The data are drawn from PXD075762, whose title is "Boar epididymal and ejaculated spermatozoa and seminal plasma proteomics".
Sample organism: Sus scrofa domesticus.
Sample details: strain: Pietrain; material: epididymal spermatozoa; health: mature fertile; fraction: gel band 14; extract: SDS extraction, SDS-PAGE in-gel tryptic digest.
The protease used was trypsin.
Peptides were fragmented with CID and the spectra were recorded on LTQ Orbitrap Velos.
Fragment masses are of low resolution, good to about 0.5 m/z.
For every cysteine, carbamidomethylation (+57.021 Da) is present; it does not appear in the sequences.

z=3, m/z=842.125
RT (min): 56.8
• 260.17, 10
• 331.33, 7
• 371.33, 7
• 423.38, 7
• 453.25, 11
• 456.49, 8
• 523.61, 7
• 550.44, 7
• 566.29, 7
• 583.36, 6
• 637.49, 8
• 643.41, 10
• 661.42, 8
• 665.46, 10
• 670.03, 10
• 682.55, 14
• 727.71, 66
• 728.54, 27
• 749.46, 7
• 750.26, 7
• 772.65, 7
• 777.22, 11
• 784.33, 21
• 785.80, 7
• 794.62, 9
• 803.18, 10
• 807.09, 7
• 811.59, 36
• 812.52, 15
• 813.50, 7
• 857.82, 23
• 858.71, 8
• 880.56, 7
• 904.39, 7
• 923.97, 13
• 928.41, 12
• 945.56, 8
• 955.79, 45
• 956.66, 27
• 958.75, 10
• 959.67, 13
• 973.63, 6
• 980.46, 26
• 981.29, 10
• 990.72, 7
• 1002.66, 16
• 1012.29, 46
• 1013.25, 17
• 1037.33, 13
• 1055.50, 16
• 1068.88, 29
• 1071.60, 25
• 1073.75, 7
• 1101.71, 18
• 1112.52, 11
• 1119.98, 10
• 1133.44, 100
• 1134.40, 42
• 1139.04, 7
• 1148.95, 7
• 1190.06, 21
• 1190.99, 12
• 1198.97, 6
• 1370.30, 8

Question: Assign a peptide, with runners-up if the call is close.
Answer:
1) IVSRPEELREEDIGTGAGLLEIK (near certain, 99%)

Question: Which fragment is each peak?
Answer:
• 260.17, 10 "y2"
• 331.33, 7 "?"
• 371.33, 7 "y3-H2O"
• 423.38, 7 "?"
• 453.25, 11 "?"
• 456.49, 8 "b4"
• 523.61, 7 "?"
• 550.44, 7 "?"
• 566.29, 7 "?"
• 583.36, 6 "?"
• 637.49, 8 "?"
• 643.41, 10 "?"
• 661.42, 8 "?"
• 665.46, 10 "b6-NH3"
• 670.03, 10 "b11++"
• 682.55, 14 "b6"
• 727.71, 66 "b12++"
• 728.54, 27 "?"
• 749.46, 7 "?"
• 750.26, 7 "?"
• 772.65, 7 "?"
• 777.22, 11 "?"
• 784.33, 21 "b13++"
• 785.80, 7 "?"
• 794.62, 9 "b7-NH3"
• 803.18, 10 "?"
• 807.09, 7 "?"
• 811.59, 36 "b7"
• 812.52, 15 "?"
• 813.50, 7 "?"
• 857.82, 23 "y16++"
• 858.71, 8 "?"
• 880.56, 7 "?"
• 904.39, 7 "?"
• 923.97, 13 "?"
• 928.41, 12 "?"
• 945.56, 8 "?"
• 955.79, 45 "b18++"
• 956.66, 27 "?"
• 958.75, 10 "y10"
• 959.67, 13 "?"
• 973.63, 6 "?"
• 980.46, 26 "?"
• 981.29, 10 "?"
• 990.72, 7 "?"
• 1002.66, 16 "?"
• 1012.29, 46 "b19++"
• 1013.25, 17 "?"
• 1037.33, 13 "?"
• 1055.50, 16 "?"
• 1068.88, 29 "b20++"
• 1071.60, 25 "y11"
• 1073.75, 7 "?"
• 1101.71, 18 "?"
• 1112.52, 11 "?"
• 1119.98, 10 "?"
• 1133.44, 100 "b21++"
• 1134.40, 42 "?"
• 1139.04, 7 "?"
• 1148.95, 7 "?"
• 1190.06, 21 "b22++"
• 1190.99, 12 "?"
• 1198.97, 6 "?"
• 1370.30, 8 "?"